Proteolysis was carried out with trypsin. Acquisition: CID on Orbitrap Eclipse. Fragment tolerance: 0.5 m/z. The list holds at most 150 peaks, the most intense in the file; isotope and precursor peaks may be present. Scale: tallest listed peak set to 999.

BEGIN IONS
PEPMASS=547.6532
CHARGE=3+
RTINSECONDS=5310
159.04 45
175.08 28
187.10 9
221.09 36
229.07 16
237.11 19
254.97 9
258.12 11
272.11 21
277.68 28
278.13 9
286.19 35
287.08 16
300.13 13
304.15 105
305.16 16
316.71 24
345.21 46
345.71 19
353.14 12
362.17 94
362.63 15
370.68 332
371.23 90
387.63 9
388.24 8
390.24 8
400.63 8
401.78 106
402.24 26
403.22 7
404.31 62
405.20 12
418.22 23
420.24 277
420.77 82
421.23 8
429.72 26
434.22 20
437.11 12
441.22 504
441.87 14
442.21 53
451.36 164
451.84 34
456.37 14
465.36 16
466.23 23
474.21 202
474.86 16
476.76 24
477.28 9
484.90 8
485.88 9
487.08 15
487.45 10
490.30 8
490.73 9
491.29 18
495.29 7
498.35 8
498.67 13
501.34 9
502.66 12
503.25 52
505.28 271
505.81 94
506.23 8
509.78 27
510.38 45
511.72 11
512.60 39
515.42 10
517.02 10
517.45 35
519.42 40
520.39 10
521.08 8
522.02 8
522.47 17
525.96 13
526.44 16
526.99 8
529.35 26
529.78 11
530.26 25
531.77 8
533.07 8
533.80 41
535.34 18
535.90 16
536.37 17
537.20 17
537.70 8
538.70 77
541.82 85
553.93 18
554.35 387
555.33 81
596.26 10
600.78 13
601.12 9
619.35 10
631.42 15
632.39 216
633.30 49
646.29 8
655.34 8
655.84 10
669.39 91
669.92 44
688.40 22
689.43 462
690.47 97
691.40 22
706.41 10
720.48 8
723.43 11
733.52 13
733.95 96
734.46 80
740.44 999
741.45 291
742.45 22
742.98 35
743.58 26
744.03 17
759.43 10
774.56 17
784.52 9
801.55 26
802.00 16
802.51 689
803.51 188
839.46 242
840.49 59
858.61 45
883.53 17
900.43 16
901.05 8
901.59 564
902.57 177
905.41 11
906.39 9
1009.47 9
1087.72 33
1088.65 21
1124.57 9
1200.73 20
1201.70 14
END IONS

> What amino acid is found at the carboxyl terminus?
R, arginine.

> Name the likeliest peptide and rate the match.
1. [TMTpro]-VIDGLVWLHER	confident, 99%

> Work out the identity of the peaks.
159.04: W immonium, 175.08: y1, 221.09: y3^2, 277.68: y4^2, 286.19: y2-H2O, 304.15: y2, 362.17: y5-NH3^2 or y5-H2O^2, 370.68: y5^2, 401.78: b5^2, 404.31: b1, 405.20: b1 13C, 420.24: y6^2, 441.22: y3, 451.36: b6^2, 476.76: y7^2, 505.28: y8^2, 517.45: b2, 541.82: p-H2O^3, 554.35: y4, 555.33: y4 13C, 632.39: b3, 633.30: b3 13C, 669.39: b9^2, 689.43: b4, 690.47: b4 13C, 733.95: b10^2, 740.44: y5, 741.45: y5 13C, 802.51: b5, 803.51: b5 13C, 839.46: y6, 840.49: y6 13C, 901.59: b6, 902.57: b6 13C, 1087.72: b7, 1088.65: b7 13C, 1200.73: b8, 1201.70: b8 13C

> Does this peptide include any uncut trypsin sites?
None were missed.

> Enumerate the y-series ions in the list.
y1, y2, y3, y4, y5, y6, y7 and y8.

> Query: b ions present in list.
b1, b2, b3, b4, b5, b6, b7, b8, b9 and b10.

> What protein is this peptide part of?
Polysaccharide lyase, family 8 (KY5_6364, A0A291QIH0), residues 130 to 140.